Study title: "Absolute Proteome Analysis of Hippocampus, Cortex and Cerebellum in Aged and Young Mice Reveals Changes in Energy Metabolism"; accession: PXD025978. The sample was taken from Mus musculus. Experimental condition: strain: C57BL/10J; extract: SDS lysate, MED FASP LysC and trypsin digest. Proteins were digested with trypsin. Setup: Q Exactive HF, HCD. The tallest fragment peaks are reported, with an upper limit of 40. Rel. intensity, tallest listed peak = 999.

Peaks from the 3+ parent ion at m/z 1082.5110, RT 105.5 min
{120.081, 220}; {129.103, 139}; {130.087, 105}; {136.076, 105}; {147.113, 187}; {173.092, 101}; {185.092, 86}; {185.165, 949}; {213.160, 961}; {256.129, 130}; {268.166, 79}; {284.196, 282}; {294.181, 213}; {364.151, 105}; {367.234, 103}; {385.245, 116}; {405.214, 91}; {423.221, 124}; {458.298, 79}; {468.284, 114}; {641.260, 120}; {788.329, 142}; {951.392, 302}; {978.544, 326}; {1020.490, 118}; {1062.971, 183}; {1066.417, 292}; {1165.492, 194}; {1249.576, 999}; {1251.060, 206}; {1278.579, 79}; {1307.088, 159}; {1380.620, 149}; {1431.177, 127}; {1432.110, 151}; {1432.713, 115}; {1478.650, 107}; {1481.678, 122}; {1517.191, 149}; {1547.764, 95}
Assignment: VLATTFDPYLGGRNFDEALVDYFCDEFK (99%)
Elemental formula: C150H213N33O46S; Monoisotopic mass: 3244.5063 Da; Precursor mass error: +1.5 ppm; Explained intensity: 82%; Cleavages seen: 17 of 27; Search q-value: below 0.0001; Protein: Heat shock 70 kDa protein 4L (Hspa4l, P48722); Protein positions: 222-249; Organism: Mus musculus; Observed mass: 3244.511 Da; Order taken from the database: V1-L2, P8-L10, G11-D16, E17-A18, C24-D25
Peak annotations:
1249.576	y21^2
213.160	b2
185.165	a2
951.392	y7
1066.417	y8
284.196	b3
120.081	imm. F
294.181	y2
1165.492	y9
147.113	y1
1062.971	y18^2
1307.088	y22^2
1380.620	y23^2
1517.191	y26^2
788.329	y6
129.103	y1-18
423.221	y3
1481.678	y25^2
641.260	y5
385.245	b4
468.284	b5-18
1478.650	y12
130.087	y1-17
364.151	int. TFD
136.076	imm. Y
367.234	b4-18
173.092	int. AT
405.214	y3-18
1278.579	y10